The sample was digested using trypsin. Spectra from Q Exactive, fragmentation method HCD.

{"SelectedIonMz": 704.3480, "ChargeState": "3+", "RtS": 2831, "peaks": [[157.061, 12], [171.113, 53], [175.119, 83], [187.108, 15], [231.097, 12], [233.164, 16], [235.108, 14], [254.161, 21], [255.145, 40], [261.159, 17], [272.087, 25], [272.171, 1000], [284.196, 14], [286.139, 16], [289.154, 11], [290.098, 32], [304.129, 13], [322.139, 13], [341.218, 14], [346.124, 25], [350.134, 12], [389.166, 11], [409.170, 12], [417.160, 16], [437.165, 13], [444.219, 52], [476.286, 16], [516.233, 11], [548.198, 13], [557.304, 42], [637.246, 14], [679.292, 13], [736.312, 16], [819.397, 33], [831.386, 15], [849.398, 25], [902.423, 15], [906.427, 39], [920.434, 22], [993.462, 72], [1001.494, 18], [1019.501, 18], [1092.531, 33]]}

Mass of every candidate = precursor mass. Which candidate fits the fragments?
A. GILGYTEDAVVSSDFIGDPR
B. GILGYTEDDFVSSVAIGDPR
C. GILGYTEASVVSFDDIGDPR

Select A (GILGYTEDAVVSSDFIGDPR). How many b and y ions does each candidate match? 14 for A, 8 for B and 7 for C.

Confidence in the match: 0.99
Fragment ions: b2 171.113, y1 175.119, int(VS) 187.108, int(TE) 231.097, int(FI-CO) 233.164, y2-H2O 254.161, y2-NH3 255.145, int(FI) 261.159, int(SSD-H2O) 272.087, y2 272.171, b3 284.196, int(DAV) 286.139, int(SSD) 290.098, int(GYT-H2O) 304.129, int(GYT) 322.139, b4 341.218, int(TED) 346.124, int(SDF) 350.134, int(VSSD) 389.166, int(TEDA) 417.160, int(SSDF) 437.165, y4 444.219, y5 557.304, y7 819.397, b8-H2O 831.386, b8 849.398, b9-H2O 902.423, y8 906.427, b9 920.434, y9 993.462, b10-H2O 1001.494, b10 1019.501, y10 1092.531